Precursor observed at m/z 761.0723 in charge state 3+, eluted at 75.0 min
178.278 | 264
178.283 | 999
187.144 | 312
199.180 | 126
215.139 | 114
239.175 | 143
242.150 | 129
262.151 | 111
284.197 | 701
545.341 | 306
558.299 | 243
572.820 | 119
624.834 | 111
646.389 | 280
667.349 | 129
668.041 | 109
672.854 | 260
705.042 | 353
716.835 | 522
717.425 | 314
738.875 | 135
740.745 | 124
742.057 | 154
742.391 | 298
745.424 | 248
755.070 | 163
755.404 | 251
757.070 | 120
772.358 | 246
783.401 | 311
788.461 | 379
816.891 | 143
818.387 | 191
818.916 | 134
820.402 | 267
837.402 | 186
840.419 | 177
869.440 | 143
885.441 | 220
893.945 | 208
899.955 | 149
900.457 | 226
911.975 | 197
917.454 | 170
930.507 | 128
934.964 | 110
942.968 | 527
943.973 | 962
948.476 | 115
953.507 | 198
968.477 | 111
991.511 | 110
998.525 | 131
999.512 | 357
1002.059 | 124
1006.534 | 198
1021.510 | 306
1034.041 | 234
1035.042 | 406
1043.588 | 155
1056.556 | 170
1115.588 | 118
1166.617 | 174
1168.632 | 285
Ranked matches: {"TIYADRPIITMSMAATGLISR": "99%"}
Molecular formula: C99H169N27O30S2
Monoisotopic mass: 2280.1970 Da
Precursor error: -0.8 ppm
Bonds covered: 10 of 20
Protein match: 3-dehydroquinate dehydratase (aroD, P35146)
Residues: 193-213
Order not fixed by the main ion series: T1-I2, Y3-I8, S12-M13, G17-I19, S20-R21
Fragment annotation:
a2	187.14
b2	215.14
y2	262.15
int(GLI)	284.20
y5	545.34
b10^2	572.82
y6	646.39
y13-H2O^2	667.35
b12-H2O^2	672.85
y7	717.43
precursor-H2O^3	755.07
precursor-NH3^3	755.40
y8	788.46
b8	930.51
y10	1006.53
y19^2	1034.04
b9	1043.59

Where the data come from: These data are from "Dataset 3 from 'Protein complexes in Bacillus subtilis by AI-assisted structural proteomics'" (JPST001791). Sample from Bacillus subtilis subsp. subtilis str. 168. For digestion, trypsin was used. The mass spectrometer was Orbitrap Fusion Lumos.